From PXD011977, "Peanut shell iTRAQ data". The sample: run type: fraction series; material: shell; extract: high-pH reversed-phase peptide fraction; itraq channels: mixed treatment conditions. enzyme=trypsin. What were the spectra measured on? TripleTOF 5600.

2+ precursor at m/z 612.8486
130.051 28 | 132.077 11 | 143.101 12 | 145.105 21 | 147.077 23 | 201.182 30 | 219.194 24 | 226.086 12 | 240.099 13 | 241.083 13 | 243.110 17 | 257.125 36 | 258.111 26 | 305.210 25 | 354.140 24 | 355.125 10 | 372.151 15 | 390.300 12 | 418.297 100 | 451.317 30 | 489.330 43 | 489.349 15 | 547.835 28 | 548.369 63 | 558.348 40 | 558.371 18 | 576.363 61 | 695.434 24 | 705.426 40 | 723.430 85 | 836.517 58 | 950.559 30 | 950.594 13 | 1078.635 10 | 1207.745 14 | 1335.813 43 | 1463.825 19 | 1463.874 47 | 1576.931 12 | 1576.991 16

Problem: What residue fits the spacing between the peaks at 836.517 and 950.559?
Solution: That is a gap of 114.042, so it matches asparagine (N) (residue mass 114.043).

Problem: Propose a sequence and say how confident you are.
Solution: {"[+304.2054]-IASFINQQ": 0.99}

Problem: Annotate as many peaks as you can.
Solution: 147.077 = y1; 418.297 = b1; 489.330 = b2; 576.363 = b3; 723.430 = b4; 836.517 = b5; 950.559 = b6; 1078.635 = b7; 130.051 = y1-NH3; 257.125 = y2-H2O; 258.111 = y2-NH3; 372.151 = y3-NH3; 558.348 = b3-H2O; 705.426 = b4-H2O; 390.300 = a1; 548.369 = a3; 695.434 = a4; 243.110 = internal-NQ; 305.210 = cleaved tag

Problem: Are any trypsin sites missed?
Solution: No missed sites.

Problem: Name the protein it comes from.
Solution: Alpha/beta hydrolase fold-3 domain-containing protein (Ahy_B04g072611, A0A444ZNF3), residues 297 to 304; the same sequence is also encoded elsewhere (other genes: 1).

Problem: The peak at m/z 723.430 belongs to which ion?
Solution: It is b4 at m/z 723.430: the first 4 residues (IASF), charge 1+.